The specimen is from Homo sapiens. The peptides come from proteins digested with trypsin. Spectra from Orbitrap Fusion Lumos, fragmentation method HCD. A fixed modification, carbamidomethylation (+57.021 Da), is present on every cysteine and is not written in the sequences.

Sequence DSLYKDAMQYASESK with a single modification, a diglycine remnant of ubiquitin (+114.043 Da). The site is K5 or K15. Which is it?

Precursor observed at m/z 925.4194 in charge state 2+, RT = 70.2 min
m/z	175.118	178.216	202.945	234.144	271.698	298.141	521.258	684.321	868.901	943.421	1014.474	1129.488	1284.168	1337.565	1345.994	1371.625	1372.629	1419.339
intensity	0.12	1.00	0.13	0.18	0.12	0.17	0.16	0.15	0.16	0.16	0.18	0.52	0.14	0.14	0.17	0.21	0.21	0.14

DSLYK(+114.04)DAMQYASESK, with K5 as the site. Checked against y2 at 234.144, y5 at 521.258 and y10 at 1129.488: K5 fits, no fit for K15.

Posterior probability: 99%
Peak annotations:
234.144: y2
298.141: b3-H2O
521.258: y5
684.321: y6
943.421: y8
1129.488: y10
1371.625: y11
1372.629: y11 isotope